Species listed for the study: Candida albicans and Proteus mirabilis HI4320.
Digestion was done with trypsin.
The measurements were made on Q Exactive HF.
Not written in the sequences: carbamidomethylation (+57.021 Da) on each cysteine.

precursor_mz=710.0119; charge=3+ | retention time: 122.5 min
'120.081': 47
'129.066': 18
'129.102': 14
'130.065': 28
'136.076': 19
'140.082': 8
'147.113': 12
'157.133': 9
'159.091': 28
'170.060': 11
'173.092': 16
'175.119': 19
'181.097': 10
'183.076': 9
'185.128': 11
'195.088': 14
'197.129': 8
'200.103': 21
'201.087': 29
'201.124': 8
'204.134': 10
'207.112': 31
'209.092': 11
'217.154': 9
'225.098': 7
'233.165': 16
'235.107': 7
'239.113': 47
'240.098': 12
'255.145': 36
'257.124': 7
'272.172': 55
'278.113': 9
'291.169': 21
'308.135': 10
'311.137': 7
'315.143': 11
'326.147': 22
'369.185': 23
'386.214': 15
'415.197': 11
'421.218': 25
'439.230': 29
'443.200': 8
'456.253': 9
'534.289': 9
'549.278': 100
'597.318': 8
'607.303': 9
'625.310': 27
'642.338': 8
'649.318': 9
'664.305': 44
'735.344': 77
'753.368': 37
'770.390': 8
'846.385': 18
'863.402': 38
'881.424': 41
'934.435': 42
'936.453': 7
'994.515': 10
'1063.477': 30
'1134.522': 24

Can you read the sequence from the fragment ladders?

For precursor m/z 710.0119 and charge 3+: neutral mass 2127.014 Da.

y ladder (C-terminus first), start = water + proton (19.018):
y1 175.119: +156.101 = R
y2 272.172: +97.053 = P
y3 386.214: +114.042 = N
y4 549.278: +163.064 = Y
y5 664.305: +115.027 = D
y6 735.344: +71.039 = A
y7 863.402: +128.058 = Q
y8 934.435: +71.033 = A
y9 1063.477: +129.042 = E
y10 1134.522: +71.045 = A
From the last y ion to the intact peptide (MH+): 993.50 = a gap, not read here

b ladder (N-terminus first), start = proton (1.007):
b2 239.113: +238.106 = perhaps H + T (order unknown)
b3 326.147: +87.034 = S
b4 439.230: +113.083 = L/I
b5 625.310: +186.080 = W
b6 753.368: +128.058 = Q
b7 881.424: +128.056 = Q
b8 994.515: +113.091 = L/I

Partial sequence: {238.106}SLWQQLAEAQADYNPR. Leu and Ile weigh the same, so both are written L.

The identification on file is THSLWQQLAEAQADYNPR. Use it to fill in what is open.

- TH: calculated 238.107, observed 238.106
Its calculated mass is 2127.013 Da, and the precursor gives 2127.014.

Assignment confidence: 0.99
Identified fragments: {"y4": 549.278, "y6": 735.344, "y2": 272.172, "b2": 239.113, "y5": 664.305, "y8": 934.435, "b7": 881.424, "y7": 863.402, "b6": 753.368, "y2-NH3": 255.145, "y9": 1063.477, "b4": 439.230, "int AE": 201.087, "imm. W": 159.091, "b5": 625.310, "b4-H2O": 421.218, "y10": 1134.522, "y3-NH3": 369.185, "b3": 326.147, "int AQ": 200.103, "imm. Y": 136.076, "y1": 175.119, "int AE-CO": 173.092, "y3": 386.214, "int WQ": 315.143, "int LA": 185.128, "b3-H2O": 308.135, "b8": 994.515, "b5-H2O": 607.303, "int AE-H2O": 183.076, "int YN": 278.113, "int LA-CO": 157.133, "a5": 597.318, "int SL": 201.124, "int QQ": 257.124, "y16-H2O 2+": 936.453, "int HS": 225.098}